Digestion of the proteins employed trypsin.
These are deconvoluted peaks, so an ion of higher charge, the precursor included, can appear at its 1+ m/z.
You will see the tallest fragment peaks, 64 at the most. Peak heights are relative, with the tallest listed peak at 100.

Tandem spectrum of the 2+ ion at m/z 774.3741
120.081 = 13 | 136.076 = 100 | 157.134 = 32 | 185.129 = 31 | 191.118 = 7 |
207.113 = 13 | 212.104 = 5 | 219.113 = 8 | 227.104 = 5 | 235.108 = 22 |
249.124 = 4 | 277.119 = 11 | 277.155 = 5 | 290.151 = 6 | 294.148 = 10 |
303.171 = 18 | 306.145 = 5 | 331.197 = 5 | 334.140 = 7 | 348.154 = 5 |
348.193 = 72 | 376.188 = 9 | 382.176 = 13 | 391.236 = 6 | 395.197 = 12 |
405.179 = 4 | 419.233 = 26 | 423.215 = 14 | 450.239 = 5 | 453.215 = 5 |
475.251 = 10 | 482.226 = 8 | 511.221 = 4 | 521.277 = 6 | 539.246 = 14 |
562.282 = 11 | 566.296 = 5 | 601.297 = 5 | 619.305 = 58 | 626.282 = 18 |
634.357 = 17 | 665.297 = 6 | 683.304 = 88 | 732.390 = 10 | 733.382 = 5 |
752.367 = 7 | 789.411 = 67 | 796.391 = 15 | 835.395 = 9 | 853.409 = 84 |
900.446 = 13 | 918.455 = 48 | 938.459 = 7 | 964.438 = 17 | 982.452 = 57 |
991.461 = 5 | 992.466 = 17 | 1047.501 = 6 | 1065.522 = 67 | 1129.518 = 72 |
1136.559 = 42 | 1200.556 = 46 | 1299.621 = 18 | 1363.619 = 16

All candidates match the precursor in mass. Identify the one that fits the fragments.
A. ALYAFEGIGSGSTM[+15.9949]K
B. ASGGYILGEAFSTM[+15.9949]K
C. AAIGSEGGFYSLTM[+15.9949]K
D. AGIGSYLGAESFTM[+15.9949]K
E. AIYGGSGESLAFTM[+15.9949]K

Answer: A, ALYAFEGIGSGSTM[+15.9949]K. Counting the matched b and y ions gives 17 for A, 3 for B, 2 for C, 2 for D and 6 for E.

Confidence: 0.99
Marked peaks:
m/z 120.081: imm(F)
m/z 136.076: imm(Y)
m/z 157.134: a_2
m/z 185.129: b_2
m/z 191.118: internal AF-28
m/z 207.113: internal YA-28
m/z 219.113: internal AF
m/z 235.108: internal YA
m/z 277.119: y_2-17
m/z 277.155: internal LY
m/z 294.148: y_2
m/z 331.197: y_3-64
m/z 334.140: internal FEG
m/z 348.154: internal AFE
m/z 348.193: b_3
m/z 382.176: internal YAF
m/z 391.236: a_4
m/z 395.197: y_3
m/z 405.179: internal AFEG
m/z 419.233: b_4
m/z 475.251: y_5-64
m/z 482.226: y_4
m/z 511.221: internal YAFE
m/z 539.246: y_5
m/z 562.282: y_6-64
m/z 566.296: b_5
m/z 619.305: y_7-64
m/z 626.282: y_6
m/z 665.297: y_7-18
m/z 683.304: y_7
m/z 732.390: y_8-64
m/z 752.367: b_7
m/z 789.411: y_9-64
m/z 796.391: y_8
m/z 835.395: y_9-18
m/z 853.409: y_9
m/z 918.455: y_10-64
m/z 964.438: y_10-18
m/z 982.452: y_10
m/z 1065.522: y_11-64
m/z 1129.518: y_11
m/z 1136.559: y_12-64
m/z 1200.556: y_12
m/z 1299.621: y_13-64
m/z 1363.619: y_13